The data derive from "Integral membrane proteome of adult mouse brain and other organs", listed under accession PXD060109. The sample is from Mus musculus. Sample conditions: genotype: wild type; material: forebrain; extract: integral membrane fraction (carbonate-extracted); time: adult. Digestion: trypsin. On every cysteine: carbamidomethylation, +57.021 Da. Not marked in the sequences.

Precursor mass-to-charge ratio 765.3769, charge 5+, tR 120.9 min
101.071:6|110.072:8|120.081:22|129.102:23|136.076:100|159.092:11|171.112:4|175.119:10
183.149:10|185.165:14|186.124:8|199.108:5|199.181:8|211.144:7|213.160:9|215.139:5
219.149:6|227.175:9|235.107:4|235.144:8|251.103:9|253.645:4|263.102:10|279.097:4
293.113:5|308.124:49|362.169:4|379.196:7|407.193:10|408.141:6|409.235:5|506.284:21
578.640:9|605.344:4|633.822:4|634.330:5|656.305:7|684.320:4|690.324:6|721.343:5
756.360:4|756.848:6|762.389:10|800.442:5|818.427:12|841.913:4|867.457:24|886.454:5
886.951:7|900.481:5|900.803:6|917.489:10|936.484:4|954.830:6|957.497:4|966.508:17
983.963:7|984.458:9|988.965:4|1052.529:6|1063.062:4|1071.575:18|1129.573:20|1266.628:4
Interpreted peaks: imm. Y at 136.08, b3 at 308.12, y16++ at 867.46, imm. F at 120.08, y4 at 506.28, y10 at 1129.57, y20++ at 1071.58, y18++ at 966.51, y7 at 818.43, imm. W at 159.09, int FD at 263.10, b4 at 407.19, int PL-CO at 183.15, y8 at 917.49, y14++ at 762.39, y1 at 175.12, int DY-CO at 251.10, y16+++ at 578.64, imm. H at 110.07, int GK at 186.12, int PL at 211.14, a4 at 379.20, y26+++ at 954.83, int DYE at 408.14, imm. Q at 101.07, int YE at 293.11, int PT at 199.11, y3 at 409.24, y25+++ at 900.48, int DY at 279.10, y4++ at 253.65, y11++ at 633.82, y18-H2O++ at 957.50, y11 at 1266.63, int VFD at 362.17, int FD-CO at 235.11, int IG at 171.11, y20-NH3++ at 1063.06, int PIGTVH at 605.34
Sequence: SGYVFDYEYDWAGKPLPTPIGTVHPDVPSQPPHR (90%)
Matched intensity: 73%
Bond coverage: 15 of 33
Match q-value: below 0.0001
Source protein: Casein kinase I isoform gamma-2 (Csnk1g2, Q8BVP5)
Residues: 319-352
Species: Mus musculus
Residues the ladder does not order: S1-Y3, F5-E8, D10-K14, P15-L16, P17-T18, P19-I20, G21-V23, P25-D26, P28-Q30, P32-H33